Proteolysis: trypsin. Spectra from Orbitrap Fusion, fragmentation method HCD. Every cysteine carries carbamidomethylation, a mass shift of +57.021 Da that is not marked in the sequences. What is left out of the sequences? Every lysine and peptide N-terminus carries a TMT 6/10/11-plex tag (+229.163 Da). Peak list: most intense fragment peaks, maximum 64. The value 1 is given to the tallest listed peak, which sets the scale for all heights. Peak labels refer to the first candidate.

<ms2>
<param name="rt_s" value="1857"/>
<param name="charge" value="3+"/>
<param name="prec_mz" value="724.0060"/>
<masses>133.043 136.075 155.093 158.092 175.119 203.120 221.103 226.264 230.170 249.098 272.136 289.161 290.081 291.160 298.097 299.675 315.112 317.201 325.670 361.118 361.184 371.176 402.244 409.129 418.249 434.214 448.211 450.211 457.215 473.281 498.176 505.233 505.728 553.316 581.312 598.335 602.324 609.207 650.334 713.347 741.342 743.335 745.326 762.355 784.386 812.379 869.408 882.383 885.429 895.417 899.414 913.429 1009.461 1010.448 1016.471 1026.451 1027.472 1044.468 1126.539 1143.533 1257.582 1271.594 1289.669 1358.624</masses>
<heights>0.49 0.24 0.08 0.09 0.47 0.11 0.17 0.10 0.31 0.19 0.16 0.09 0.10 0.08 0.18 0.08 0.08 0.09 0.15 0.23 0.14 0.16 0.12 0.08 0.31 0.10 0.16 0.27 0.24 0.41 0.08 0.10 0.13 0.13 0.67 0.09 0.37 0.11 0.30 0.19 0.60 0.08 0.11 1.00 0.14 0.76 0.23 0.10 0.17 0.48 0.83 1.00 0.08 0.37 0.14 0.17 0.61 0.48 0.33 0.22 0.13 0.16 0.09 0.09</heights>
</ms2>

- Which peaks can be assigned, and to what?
  175.119: y1
289.161: y2
402.244: y3
473.281: y4
602.324: y5
762.355: y6
899.414: y7
450.211: y7 2+
1027.472: y8
1126.539: y9
1257.582: y10
1358.624: y11
317.201: b1
418.249: b2
581.312: b3
741.342: b4
812.379: b5
913.429: b6
1044.468: b7
1143.533: b8
1271.594: b9
158.092: y1-NH3
272.136: y2-NH3
745.326: y6-NH3
882.383: y7-NH3
1009.461: y8-H2O
1010.448: y8-NH3
505.233: y8-H2O 2+
505.728: y8-NH3 2+
895.417: b6-H2O
1026.451: b7-H2O
553.316: a3
713.347: a4
784.386: a5
885.429: a6
1016.471: a7
290.081: internal CE
298.097: internal HC
361.118: internal CEA
498.176: internal HCEA
133.043: imm. C(cam)
136.075: imm. Y
230.170: intact tag

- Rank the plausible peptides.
  STYCATMVQHCEALNR
Assignment confidence: near certain, 99%
Runners-up: none in contention

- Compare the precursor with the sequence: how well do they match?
  The mass error is -0.3 ppm, as the calculated m/z is 724.0062.

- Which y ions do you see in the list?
  y1, y2, y3, y4, y5, y6, y7, y8, y9, y10 and y11.